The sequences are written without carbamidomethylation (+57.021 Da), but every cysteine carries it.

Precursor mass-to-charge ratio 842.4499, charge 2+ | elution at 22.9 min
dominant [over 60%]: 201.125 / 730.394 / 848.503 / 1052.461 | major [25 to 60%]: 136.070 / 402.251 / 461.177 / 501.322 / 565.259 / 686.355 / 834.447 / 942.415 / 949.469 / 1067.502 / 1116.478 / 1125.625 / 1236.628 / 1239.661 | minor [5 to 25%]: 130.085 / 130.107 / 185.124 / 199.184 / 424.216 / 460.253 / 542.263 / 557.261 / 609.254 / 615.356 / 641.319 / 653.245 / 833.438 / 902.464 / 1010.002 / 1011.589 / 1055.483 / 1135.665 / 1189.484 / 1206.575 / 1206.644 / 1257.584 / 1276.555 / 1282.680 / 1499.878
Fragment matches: 201.13 (b2), 402.25 (y3), 501.32 (y4), 542.26 (b5-NH3), 833.44 (precursor-H2O 2+), 848.50 (y7), 1011.59 (y8), 1125.63 (y9), 1239.66 (y10), 1282.68 (b11)
Assignment: SLLMNNYPHLVVQR (99%)
Molecular formula: C75H122N22O20S
Monoisotopic mass: 1682.8926 Da
Precursor error: -4.4 ppm
Share of listed intensity explained: 30%
Backbone bonds with an ion: 7 of 13
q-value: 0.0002
Precursor neutral mass: 1682.885 Da
Stretches of unproven order: S1-L2, L3-M4, P8-L10, V12-R14

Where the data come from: Experimental condition: organism: Schwanniomyces etchellsii; strain: CECT 11406; material: yeast cells. The digestion used trypsin. These spectra were measured on TripleTOF 6600+.